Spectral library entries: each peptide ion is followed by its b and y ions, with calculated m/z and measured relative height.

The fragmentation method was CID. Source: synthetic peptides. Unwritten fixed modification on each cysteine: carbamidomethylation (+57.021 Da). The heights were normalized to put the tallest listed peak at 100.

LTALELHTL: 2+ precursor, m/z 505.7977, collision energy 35
- pico m/z 215.139, int. 30 "b(2)"
- pico m/z 233.150, int. 6 "y(2)"
- pico m/z 286.176, int. 7 "b(3)"
- pico m/z 370.208, int. 13 "y(3)"
- pico m/z 389.727, int. 2 "b(7) 2+"
- pico m/z 398.732, int. 6 "y(7) 2+"
- pico m/z 399.260, int. 15 "b(4)"
- pico m/z 440.250, int. 9 "b(8) 2+"
- pico m/z 449.256, int. 7 "y(8) 2+"
- pico m/z 483.293, int. 42 "y(4)"
- pico m/z 528.303, int. 10 "b(5)"
- pico m/z 612.335, int. 36 "y(5)"
- pico m/z 641.387, int. 7 "b(6)"
- pico m/z 725.419, int. 28 "y(6)"
- pico m/z 778.446, int. 14 "b(7)"
- pico m/z 796.456, int. 100 "y(7)"
- pico m/z 879.493, int. 4 "b(8)"
- pico m/z 897.504, int. 8 "y(8)"

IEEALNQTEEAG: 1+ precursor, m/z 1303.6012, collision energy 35
- pico m/z 556.298, int. 3 "b(5)"
- pico m/z 634.268, int. 3 "y(6)"
- pico m/z 670.341, int. 3 "b(6)"
- pico m/z 748.311, int. 7 "y(7)"
- pico m/z 798.399, int. 11 "b(7)"
- pico m/z 861.395, int. 4 "y(8)"
- pico m/z 899.447, int. 11 "b(8)"
- pico m/z 932.432, int. 5 "y(9)"
- pico m/z 1028.490, int. 23 "b(9)"
- pico m/z 1061.475, int. 6 "y(10)"
- pico m/z 1157.532, int. 48 "b(10)"
- pico m/z 1228.569, int. 100 "b(11)"

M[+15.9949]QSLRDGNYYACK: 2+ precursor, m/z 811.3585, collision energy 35
- pico m/z 276.101, int. 3 "b(2)"
- pico m/z 307.143, int. 23 "y(2)"
- pico m/z 363.133, int. 3 "b(3)"
- pico m/z 378.181, int. 15 "y(3)"
- pico m/z 541.244, int. 27 "y(4)"
- pico m/z 573.753, int. 2 "y(9) 2+"
- pico m/z 622.772, int. 8 "b(10) 2+"
- pico m/z 630.296, int. 1 "y(10) 2+"
- pico m/z 632.318, int. 9 "b(5)"
- pico m/z 658.290, int. 9 "b(11) 2+"
- pico m/z 673.812, int. 4 "y(11) 2+"
- pico m/z 704.307, int. 14 "y(5)"
- pico m/z 737.841, int. 4 "y(12) 2+"
- pico m/z 738.306, int. 11 "b(12) 2+"
- pico m/z 747.345, int. 100 "b(6)"
- pico m/z 804.367, int. 4 "b(7)"
- pico m/z 875.372, int. 34 "y(7)"
- pico m/z 918.410, int. 3 "b(8)"
- pico m/z 990.399, int. 7 "y(8)"
- pico m/z 1081.473, int. 18 "b(9)"
- pico m/z 1146.500, int. 2 "y(9)"
- pico m/z 1244.536, int. 22 "b(10)"
- pico m/z 1259.584, int. 6 "y(10)"
- pico m/z 1315.574, int. 34 "b(11)"
- pico m/z 1346.616, int. 7 "y(11)"
- pico m/z 1475.604, int. 11 "b(12)"

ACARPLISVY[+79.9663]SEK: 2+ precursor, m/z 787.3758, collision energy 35
- pico m/z 232.075, int. 13 "b(2)"
- pico m/z 276.155, int. 8 "y(2)"
- pico m/z 303.112, int. 8 "b(3)"
- pico m/z 335.179, int. 2 "b(6) 2+"
- pico m/z 363.187, int. 23 "y(3)"
- pico m/z 391.721, int. 2 "b(7) 2+"
- pico m/z 396.662, int. 6 "y(6) 2+"
- pico m/z 435.237, int. 5 "b(8) 2+"
- pico m/z 453.204, int. 2 "y(7) 2+"
- pico m/z 459.213, int. 63 "b(4)"
- pico m/z 484.771, int. 8 "b(9) 2+"
- pico m/z 509.746, int. 4 "y(8) 2+"
- pico m/z 556.266, int. 5 "b(5)"
- pico m/z 558.273, int. 11 "y(9) 2+"
- pico m/z 606.217, int. 84 "y(4)"
- pico m/z 636.323, int. 17 "y(10) 2+"
- pico m/z 649.802, int. 11 "b(11) 2+"
- pico m/z 669.350, int. 41 "b(6)"
- pico m/z 671.842, int. 49 "y(11) 2+"
- pico m/z 705.286, int. 37 "y(5)"
- pico m/z 714.323, int. 18 "b(12) 2+"
- pico m/z 751.857, int. 36 "y(12) 2+"
- pico m/z 782.434, int. 8 "b(7)"
- pico m/z 792.318, int. 9 "y(6)"
- pico m/z 869.466, int. 38 "b(8)"
- pico m/z 905.402, int. 22 "y(7)"
- pico m/z 968.535, int. 96 "b(9)"
- pico m/z 1018.486, int. 7 "y(8)"
- pico m/z 1115.538, int. 100 "y(9)"
- pico m/z 1211.564, int. 40 "b(10)"
- pico m/z 1271.640, int. 3 "y(10)"
- pico m/z 1298.596, int. 27 "b(11)"
- pico m/z 1342.677, int. 6 "y(11)"
- pico m/z 1427.639, int. 71 "b(12)"

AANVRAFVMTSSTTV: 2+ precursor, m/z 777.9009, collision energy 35
- pico m/z 320.182, int. 5 "y(3)"
- pico m/z 407.214, int. 2 "y(4)"
- pico m/z 480.758, int. 3 "b(9) 2+"
- pico m/z 494.246, int. 14 "y(5)"
- pico m/z 512.294, int. 7 "b(5)"
- pico m/z 531.282, int. 12 "b(10) 2+"
- pico m/z 574.798, int. 7 "b(11) 2+"
- pico m/z 583.331, int. 7 "b(6)"
- pico m/z 595.293, int. 34 "y(6)"
- pico m/z 600.308, int. 15 "y(11) 2+"
- pico m/z 618.314, int. 8 "b(12) 2+"
- pico m/z 649.842, int. 3 "y(12) 2+"
- pico m/z 668.838, int. 15 "b(13) 2+"
- pico m/z 706.864, int. 10 "y(13) 2+"
- pico m/z 719.361, int. 46 "b(14) 2+"
- pico m/z 726.334, int. 64 "y(7)"
- pico m/z 730.399, int. 47 "b(7)"
- pico m/z 742.382, int. 14 "y(14) 2+"
- pico m/z 825.402, int. 27 "y(8)"
- pico m/z 829.468, int. 100 "b(8)"
- pico m/z 960.508, int. 58 "b(9)"
- pico m/z 972.471, int. 5 "y(9)"
- pico m/z 1043.508, int. 8 "y(10)"
- pico m/z 1061.556, int. 61 "b(10)"
- pico m/z 1148.588, int. 29 "b(11)"
- pico m/z 1199.609, int. 3 "y(11)"
- pico m/z 1235.620, int. 19 "b(12)"
- pico m/z 1336.668, int. 24 "b(13)"

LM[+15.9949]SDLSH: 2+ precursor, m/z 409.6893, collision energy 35
- pico m/z 156.077, int. 8 "y(1)"
- pico m/z 243.109, int. 4 "y(2)"
- pico m/z 261.127, int. 16 "b(2)"
- pico m/z 348.159, int. 3 "b(3)"
- pico m/z 353.147, int. 10 "y(6) 2+"
- pico m/z 356.193, int. 7 "y(3)"
- pico m/z 463.186, int. 4 "b(4)"
- pico m/z 471.220, int. 6 "y(4)"
- pico m/z 558.252, int. 100 "y(5)"
- pico m/z 576.270, int. 1 "b(5)"
- pico m/z 663.302, int. 2 "b(6)"
- pico m/z 705.287, int. 11 "y(6)"

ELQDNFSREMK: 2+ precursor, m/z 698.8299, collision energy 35
- pico m/z 243.134, int. 6 "b(2)"
- pico m/z 278.153, int. 38 "y(2)"
- pico m/z 325.668, int. 2 "y(5) 2+"
- pico m/z 371.193, int. 5 "b(3)"
- pico m/z 407.196, int. 5 "y(3)"
- pico m/z 456.224, int. 34 "y(7) 2+"
- pico m/z 486.219, int. 11 "b(4)"
- pico m/z 495.736, int. 5 "b(8) 2+"
- pico m/z 513.737, int. 5 "y(8) 2+"
- pico m/z 560.257, int. 21 "b(9) 2+"
- pico m/z 563.297, int. 14 "y(4)"
- pico m/z 577.767, int. 10 "y(9) 2+"
- pico m/z 600.262, int. 5 "b(5)"
- pico m/z 625.777, int. 10 "b(10) 2+"
- pico m/z 634.309, int. 70 "y(10) 2+"
- pico m/z 650.329, int. 31 "y(5)"
- pico m/z 797.397, int. 25 "y(6)"
- pico m/z 834.363, int. 2 "b(7)"
- pico m/z 911.440, int. 90 "y(7)"
- pico m/z 990.464, int. 14 "b(8)"
- pico m/z 1026.467, int. 46 "y(8)"
- pico m/z 1119.506, int. 100 "b(9)"
- pico m/z 1154.526, int. 18 "y(9)"
- pico m/z 1250.547, int. 55 "b(10)"
- pico m/z 1267.610, int. 1 "y(10)"

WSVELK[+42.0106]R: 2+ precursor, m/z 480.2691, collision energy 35
- pico m/z 175.119, int. 17 "y(1)"
- pico m/z 274.119, int. 35 "b(2)"
- pico m/z 294.179, int. 2 "y(4) 2+"
- pico m/z 343.713, int. 7 "y(5) 2+"
- pico m/z 345.224, int. 34 "y(2)"
- pico m/z 373.187, int. 3 "b(3)"
- pico m/z 458.309, int. 40 "y(3)"
- pico m/z 502.230, int. 9 "b(4)"
- pico m/z 587.351, int. 63 "y(4)"
- pico m/z 615.314, int. 3 "b(5)"
- pico m/z 686.420, int. 100 "y(5)"
- pico m/z 773.452, int. 27 "y(6)"
- pico m/z 785.419, int. 5 "b(6)"

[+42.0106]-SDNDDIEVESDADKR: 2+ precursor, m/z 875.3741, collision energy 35
- pico m/z 303.214, int. 58 "y(2)"
- pico m/z 359.120, int. 2 "b(3)"
- pico m/z 418.241, int. 3 "y(3)"
- pico m/z 460.228, int. 23 "y(8) 2+"
- pico m/z 474.147, int. 11 "b(4)"
- pico m/z 489.278, int. 24 "y(4)"
- pico m/z 524.749, int. 2 "y(9) 2+"
- pico m/z 581.291, int. 31 "y(10) 2+"
- pico m/z 589.174, int. 41 "b(5)"
- pico m/z 604.305, int. 12 "y(5)"
- pico m/z 638.804, int. 46 "y(11) 2+"
- pico m/z 691.337, int. 67 "y(6)"
- pico m/z 696.318, int. 9 "y(12) 2+"
- pico m/z 702.258, int. 40 "b(6)"
- pico m/z 753.339, int. 70 "y(13) 2+"
- pico m/z 810.853, int. 22 "y(14) 2+"
- pico m/z 820.380, int. 100 "y(7)"
- pico m/z 831.300, int. 32 "b(7)"
- pico m/z 919.448, int. 88 "y(8)"
- pico m/z 930.369, int. 18 "b(8)"
- pico m/z 1048.491, int. 97 "y(9)"
- pico m/z 1059.411, int. 7 "b(9)"
- pico m/z 1146.443, int. 1 "b(10)"
- pico m/z 1161.575, int. 29 "y(10)"
- pico m/z 1276.602, int. 10 "y(11)"
- pico m/z 1332.507, int. 1 "b(12)"
- pico m/z 1391.629, int. 5 "y(12)"

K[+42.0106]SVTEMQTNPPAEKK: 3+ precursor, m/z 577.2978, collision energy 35
- pico m/z 229.634, int. 7 "b(4) 2+"
- pico m/z 258.145, int. 13 "b(2)"
- pico m/z 275.208, int. 9 "y(2)"
- pico m/z 286.674, int. 2 "y(5) 2+"
- pico m/z 335.200, int. 20 "y(6) 2+"
- pico m/z 357.213, int. 11 "b(3)"
- pico m/z 359.676, int. 5 "b(6) 2+"
- pico m/z 392.222, int. 5 "y(7) 2+"
- pico m/z 404.250, int. 2 "y(3)"
- pico m/z 423.705, int. 4 "b(7) 2+"
- pico m/z 442.745, int. 12 "y(8) 2+"
- pico m/z 458.261, int. 7 "b(4)"
- pico m/z 474.229, int. 14 "b(8) 2+"
- pico m/z 475.287, int. 6 "y(4)"
- pico m/z 506.775, int. 2 "y(9) 2+"
- pico m/z 531.250, int. 2 "b(9) 2+"
- pico m/z 572.340, int. 7 "y(5)"
- pico m/z 587.304, int. 21 "b(5)"
- pico m/z 628.303, int. 4 "b(11) 2+"
- pico m/z 636.816, int. 8 "y(11) 2+"
- pico m/z 669.393, int. 86 "y(6)"
- pico m/z 687.340, int. 51 "y(12) 2+"
- pico m/z 718.344, int. 9 "b(6)"
- pico m/z 728.343, int. 14 "b(13) 2+"
- pico m/z 736.874, int. 100 "y(13) 2+"
- pico m/z 780.390, int. 47 "y(14) 2+"
- pico m/z 783.436, int. 20 "y(7)"
- pico m/z 792.390, int. 2 "b(14) 2+"
- pico m/z 846.403, int. 15 "b(7)"
- pico m/z 884.484, int. 18 "y(8)"
- pico m/z 947.450, int. 4 "b(8)"
- pico m/z 1012.542, int. 2 "y(9)"
- pico m/z 1061.493, int. 8 "b(9)"

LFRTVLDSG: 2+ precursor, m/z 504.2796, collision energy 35
- pico m/z 163.071, int. 21 "y(2)"
- pico m/z 259.658, int. 25 "b(4) 2+"
- pico m/z 261.160, int. 13 "b(2)"
- pico m/z 278.098, int. 20 "y(3)"
- pico m/z 365.734, int. 6 "b(6) 2+"
- pico m/z 374.203, int. 6 "y(7) 2+"
- pico m/z 391.182, int. 23 "y(4)"
- pico m/z 417.261, int. 19 "b(3)"
- pico m/z 423.248, int. 38 "b(7) 2+"
- pico m/z 447.738, int. 23 "y(8) 2+"
- pico m/z 466.764, int. 100 "b(8) 2+"
- pico m/z 490.251, int. 12 "y(5)"
- pico m/z 518.309, int. 3 "b(4)"
- pico m/z 591.298, int. 9 "y(6)"
- pico m/z 617.377, int. 47 "b(5)"
- pico m/z 730.461, int. 88 "b(6)"
- pico m/z 747.400, int. 22 "y(7)"
- pico m/z 845.488, int. 70 "b(7)"
- pico m/z 894.468, int. 3 "y(8)"

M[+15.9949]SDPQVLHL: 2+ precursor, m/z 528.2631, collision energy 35
- pico m/z 235.075, int. 36 "b(2)"
- pico m/z 269.161, int. 16 "y(2)"
- pico m/z 350.102, int. 39 "b(3)"
- pico m/z 353.716, int. 12 "y(6) 2+"
- pico m/z 382.245, int. 26 "y(3)"
- pico m/z 411.229, int. 11 "y(7) 2+"
- pico m/z 447.154, int. 1 "b(4)"
- pico m/z 454.745, int. 1 "y(8) 2+"
- pico m/z 462.716, int. 33 "b(8) 2+"
- pico m/z 481.313, int. 17 "y(4)"
- pico m/z 575.213, int. 8 "b(5)"
- pico m/z 609.372, int. 4 "y(5)"
- pico m/z 674.281, int. 18 "b(6)"
- pico m/z 706.425, int. 100 "y(6)"
- pico m/z 787.365, int. 12 "b(7)"
- pico m/z 821.452, int. 30 "y(7)"
- pico m/z 908.484, int. 5 "y(8)"
- pico m/z 924.424, int. 2 "b(8)"

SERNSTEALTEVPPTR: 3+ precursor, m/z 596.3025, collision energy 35
- pico m/z 217.082, int. 1 "b(2)"
- pico m/z 235.640, int. 11 "y(4) 2+"
- pico m/z 276.167, int. 3 "y(2)"
- pico m/z 287.633, int. 1 "b(5) 2+"
- pico m/z 338.156, int. 1 "b(6) 2+"
- pico m/z 349.695, int. 4 "y(6) 2+"
- pico m/z 373.183, int. 3 "b(3)"
- pico m/z 400.219, int. 7 "y(7) 2+"
- pico m/z 402.678, int. 1 "b(7) 2+"
- pico m/z 438.196, int. 4 "b(8) 2+"
- pico m/z 456.761, int. 3 "y(8) 2+"
- pico m/z 470.272, int. 85 "y(4)"
- pico m/z 487.226, int. 2 "b(4)"
- pico m/z 492.280, int. 2 "y(9) 2+"
- pico m/z 494.738, int. 15 "b(9) 2+"
- pico m/z 545.262, int. 15 "b(10) 2+"
- pico m/z 556.801, int. 5 "y(10) 2+"
- pico m/z 569.341, int. 21 "y(5)"
- pico m/z 574.258, int. 16 "b(5)"
- pico m/z 607.325, int. 2 "y(11) 2+"
- pico m/z 609.784, int. 15 "b(11) 2+"
- pico m/z 650.841, int. 36 "y(12) 2+"
- pico m/z 659.318, int. 100 "b(12) 2+"
- pico m/z 698.383, int. 9 "y(6)"
- pico m/z 707.862, int. 12 "y(13) 2+"
- pico m/z 756.370, int. 2 "b(14) 2+"
- pico m/z 785.913, int. 7 "y(14) 2+"
- pico m/z 799.431, int. 8 "y(7)"
- pico m/z 804.348, int. 3 "b(7)"
- pico m/z 806.894, int. 7 "b(15) 2+"
- pico m/z 850.434, int. 5 "y(15) 2+"
- pico m/z 875.385, int. 3 "b(8)"
- pico m/z 988.469, int. 4 "b(9)"
- pico m/z 1317.628, int. 2 "b(12)"

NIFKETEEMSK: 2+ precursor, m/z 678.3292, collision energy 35
- pico m/z 228.134, int. 9 "b(2)"
- pico m/z 234.145, int. 6 "y(2)"
- pico m/z 316.674, int. 2 "b(5) 2+"
- pico m/z 365.185, int. 12 "y(3)"
- pico m/z 375.203, int. 19 "b(3)"
- pico m/z 491.232, int. 5 "y(8) 2+"
- pico m/z 494.228, int. 15 "y(4)"
- pico m/z 496.240, int. 1 "b(8) 2+"
- pico m/z 503.298, int. 3 "b(4)"
- pico m/z 561.760, int. 1 "b(9) 2+"
- pico m/z 564.766, int. 100 "y(9) 2+"
- pico m/z 605.276, int. 2 "b(10) 2+"
- pico m/z 621.308, int. 15 "y(10) 2+"
- pico m/z 623.271, int. 9 "y(5)"
- pico m/z 632.340, int. 14 "b(5)"
- pico m/z 724.318, int. 28 "y(6)"
- pico m/z 733.388, int. 3 "b(6)"
- pico m/z 853.361, int. 62 "y(7)"
- pico m/z 862.430, int. 9 "b(7)"
- pico m/z 981.456, int. 51 "y(8)"
- pico m/z 991.473, int. 9 "b(8)"
- pico m/z 1122.514, int. 9 "b(9)"
- pico m/z 1128.524, int. 72 "y(9)"
- pico m/z 1209.546, int. 12 "b(10)"